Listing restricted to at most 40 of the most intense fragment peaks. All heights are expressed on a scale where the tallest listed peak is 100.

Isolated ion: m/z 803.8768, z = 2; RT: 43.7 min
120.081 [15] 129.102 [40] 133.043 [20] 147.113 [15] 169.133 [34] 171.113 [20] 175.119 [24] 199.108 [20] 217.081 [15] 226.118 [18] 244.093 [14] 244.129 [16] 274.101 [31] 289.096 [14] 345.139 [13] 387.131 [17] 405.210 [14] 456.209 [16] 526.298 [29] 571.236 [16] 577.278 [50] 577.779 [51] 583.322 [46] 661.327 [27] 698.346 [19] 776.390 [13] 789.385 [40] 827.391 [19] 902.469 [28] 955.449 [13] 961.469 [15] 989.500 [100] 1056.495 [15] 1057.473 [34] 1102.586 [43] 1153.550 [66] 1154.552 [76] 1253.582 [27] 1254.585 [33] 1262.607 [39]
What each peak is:
175.119: y1+
405.210: y3+
661.327: y5+
789.385: y6+
902.469: y7+
989.500: y8+
1102.586: y9+
1262.607: y10+
217.081: b2+
274.101: b3+
345.139: b4+
244.093: internal DGA
289.096: internal GAC[Carbamidomethyl]
133.043: Imm-C(cam)
Putative peptide: TDGAC[Carbamidomethyl]LSLQQQTER
Confidence: high
Other possibilities: n/a
Mods: carbamidomethylation on C5
Molecular formula: C63H107N21O26S
Monoisotopic mass: 1605.7417 Da
Mass error: -1.6 ppm
Share of listed intensity explained: 37%
Backbone bonds with an ion: 10 of 13
Species: Giardia intestinalis
Precursor neutral mass: 1605.739 Da

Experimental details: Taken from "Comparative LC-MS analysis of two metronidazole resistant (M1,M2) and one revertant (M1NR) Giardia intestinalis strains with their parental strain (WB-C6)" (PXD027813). Biological source: Giardia lamblia ATCC 50803. Recorded for this sample: material: trophozoite cells; medium: TYI-S-33; strain: WB-C6; genotype: parental, metronidazole sensitive. Proteolysis was carried out with trypsin. Instrument: Q Exactive Plus; fragmentation: HCD.